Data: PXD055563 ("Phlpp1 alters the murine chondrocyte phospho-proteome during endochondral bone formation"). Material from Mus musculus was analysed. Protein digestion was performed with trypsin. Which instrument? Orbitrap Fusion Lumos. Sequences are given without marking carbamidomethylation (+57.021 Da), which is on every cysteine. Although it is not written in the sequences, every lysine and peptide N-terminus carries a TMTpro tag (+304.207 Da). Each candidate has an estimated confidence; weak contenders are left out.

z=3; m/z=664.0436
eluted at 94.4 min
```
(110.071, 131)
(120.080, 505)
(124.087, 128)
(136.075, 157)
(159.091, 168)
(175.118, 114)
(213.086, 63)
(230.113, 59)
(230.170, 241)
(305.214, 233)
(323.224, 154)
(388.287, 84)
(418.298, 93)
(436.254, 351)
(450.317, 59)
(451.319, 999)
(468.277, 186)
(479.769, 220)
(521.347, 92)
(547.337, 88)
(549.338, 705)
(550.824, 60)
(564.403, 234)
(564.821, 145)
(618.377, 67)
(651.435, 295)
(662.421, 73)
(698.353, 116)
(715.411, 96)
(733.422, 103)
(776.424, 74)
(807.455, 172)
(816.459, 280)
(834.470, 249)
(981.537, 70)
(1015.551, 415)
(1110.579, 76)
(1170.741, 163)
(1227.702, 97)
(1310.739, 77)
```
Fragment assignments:
451.319	y1
549.338	b2
120.080	F immonium
436.254	b1
651.435	y3
816.459	b5-H2O
834.470	b5
564.403	y2
305.214	cleaved tag
733.422	b4
715.411	b4-H2O
521.347	a2
1110.579	b7
981.537	b6
230.113	internal TQ
Call: MLPSTFETQSIK (0.99)
Mods: only the fixed ones
Calculated mass: 1989.1102 Da
Explained intensity: 57%
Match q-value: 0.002
From protein: Mitochondrial proton/calcium exchanger protein (Letm1, Q9Z2I0)
Location: 234-245
Taxon: Mus musculus
Precursor neutral mass: 1989.109 Da
Specificity: one end was not made by the enzyme